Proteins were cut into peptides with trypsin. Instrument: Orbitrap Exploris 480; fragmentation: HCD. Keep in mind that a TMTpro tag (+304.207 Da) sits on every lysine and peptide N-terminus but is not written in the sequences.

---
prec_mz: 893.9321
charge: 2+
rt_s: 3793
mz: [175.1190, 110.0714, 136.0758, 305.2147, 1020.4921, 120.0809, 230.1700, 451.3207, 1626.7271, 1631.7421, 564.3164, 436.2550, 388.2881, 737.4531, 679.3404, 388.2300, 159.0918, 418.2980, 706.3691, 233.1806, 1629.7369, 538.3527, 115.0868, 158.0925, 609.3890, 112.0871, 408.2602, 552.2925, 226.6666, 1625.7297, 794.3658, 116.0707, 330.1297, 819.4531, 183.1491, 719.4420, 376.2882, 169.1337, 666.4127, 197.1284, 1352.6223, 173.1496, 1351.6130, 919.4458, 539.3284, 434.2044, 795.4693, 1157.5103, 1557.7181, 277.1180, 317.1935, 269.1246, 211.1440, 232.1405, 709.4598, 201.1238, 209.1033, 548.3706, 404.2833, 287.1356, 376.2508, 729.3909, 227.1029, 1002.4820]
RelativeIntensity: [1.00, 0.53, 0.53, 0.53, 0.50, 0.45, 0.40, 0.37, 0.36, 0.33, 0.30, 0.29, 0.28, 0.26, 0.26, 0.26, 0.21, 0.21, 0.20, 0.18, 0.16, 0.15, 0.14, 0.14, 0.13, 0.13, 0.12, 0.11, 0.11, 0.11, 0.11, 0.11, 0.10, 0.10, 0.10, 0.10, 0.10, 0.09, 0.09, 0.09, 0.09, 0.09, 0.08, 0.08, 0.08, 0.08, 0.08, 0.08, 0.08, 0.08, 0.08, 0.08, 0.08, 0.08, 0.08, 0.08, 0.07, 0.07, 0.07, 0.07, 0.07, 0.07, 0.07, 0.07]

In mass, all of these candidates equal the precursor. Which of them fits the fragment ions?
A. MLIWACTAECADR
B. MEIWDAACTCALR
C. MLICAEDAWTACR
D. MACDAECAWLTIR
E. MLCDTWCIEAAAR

The answer is E, MLCDTWCIEAAAR. Number of matched b and y ions: 3 for A, 3 for B, 3 for C, 3 for D and 8 for E.

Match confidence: confident
Ions assigned: y1+ 175.12 | tag ion 305.21 | y9+ 1020.49 | b1+ 436.26 | y4+ 388.23 | imm W 159.09 | y1-NH3+ 158.09 | imm R-NH3 112.09 | a1+ 408.26 | y12+ iso1 1352.62 | y12+ 1351.61 | y8+ 919.45 | b7+ 1157.51 | y3+ 317.19 | y9-H2O+ 1002.48